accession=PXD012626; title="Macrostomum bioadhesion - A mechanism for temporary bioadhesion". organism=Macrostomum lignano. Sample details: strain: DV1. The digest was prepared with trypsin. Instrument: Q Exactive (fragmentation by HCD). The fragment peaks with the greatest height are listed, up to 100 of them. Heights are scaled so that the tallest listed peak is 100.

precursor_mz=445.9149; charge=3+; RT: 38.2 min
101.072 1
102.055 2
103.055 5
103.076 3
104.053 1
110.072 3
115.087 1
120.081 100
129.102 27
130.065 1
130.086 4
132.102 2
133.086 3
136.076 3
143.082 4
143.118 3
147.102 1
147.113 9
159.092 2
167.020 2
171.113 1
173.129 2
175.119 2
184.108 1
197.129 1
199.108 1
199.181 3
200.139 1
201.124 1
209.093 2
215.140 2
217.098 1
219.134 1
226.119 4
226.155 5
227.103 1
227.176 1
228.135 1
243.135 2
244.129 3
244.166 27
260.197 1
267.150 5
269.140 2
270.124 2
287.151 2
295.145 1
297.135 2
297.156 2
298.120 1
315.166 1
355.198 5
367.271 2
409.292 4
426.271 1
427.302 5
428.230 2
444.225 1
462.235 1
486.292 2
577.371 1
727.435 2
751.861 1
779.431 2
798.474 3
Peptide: FFDKAAGLLEPK 99%
Modifications: none; Mass error: -0.4 ppm; Share of listed intensity explained: 75%; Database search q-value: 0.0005; Neutral mass: 1334.723 Da; Order not fixed by the main ion series: D3-K4, A6-L8, L9-E10
Fragment annotation: immonium F 120.081, y1-H2O 129.102, y2 244.166, y1 147.113, y3-H2O 355.198, a2 267.150, y2-H2O 226.155, y1-NH3 130.086, internal AA 143.082, internal GL-CO 143.118, internal DK 244.129, internal LL-CO 199.181, y8 798.474, internal EP-H2O 209.093, internal LE 243.135, internal LE-CO 215.140, y7 727.435, immonium E 102.055, y4 486.292, internal LL 227.176, internal EP-CO 199.108, internal GL 171.113, internal DKA 315.166, internal KA 200.139, internal AA-CO 115.087, internal FDKA 462.235, b2 295.145, internal EP 227.103